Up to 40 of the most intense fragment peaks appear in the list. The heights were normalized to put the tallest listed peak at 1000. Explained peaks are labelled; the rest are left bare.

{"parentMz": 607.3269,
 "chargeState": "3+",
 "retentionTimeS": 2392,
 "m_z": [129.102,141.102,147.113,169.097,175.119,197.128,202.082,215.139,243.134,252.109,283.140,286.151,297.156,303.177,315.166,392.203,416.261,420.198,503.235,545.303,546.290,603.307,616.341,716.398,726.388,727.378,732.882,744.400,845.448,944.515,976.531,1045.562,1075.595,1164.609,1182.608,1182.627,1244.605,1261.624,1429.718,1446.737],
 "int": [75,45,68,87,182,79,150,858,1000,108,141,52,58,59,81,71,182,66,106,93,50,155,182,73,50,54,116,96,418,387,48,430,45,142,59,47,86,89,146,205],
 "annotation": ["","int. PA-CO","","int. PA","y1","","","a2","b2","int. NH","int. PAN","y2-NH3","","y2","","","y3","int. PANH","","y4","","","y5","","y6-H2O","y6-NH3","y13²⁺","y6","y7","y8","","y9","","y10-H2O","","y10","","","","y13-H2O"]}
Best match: IEIPANHTVTQAEIQR (very high, 99%)
Modified residues: none
Elemental formula: C78H130N24O26
Precursor mass error: +0.0 ppm
Bond coverage: 12 of 15
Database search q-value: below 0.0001
Observed mass: 1818.959 Da
Order taken from the database: I1-E2, P4-N6
Likely interfering peptide: SNIALIGPTGSGK [z=2] - y1 147.113, b2 202.082, b3 315.166, y6 546.290, y7 603.307, y8 716.398

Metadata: The sample comes from Priestia megaterium NBRC 15308 = ATCC 14581. The proteins were cleaved with trypsin. Measured on Q Exactive.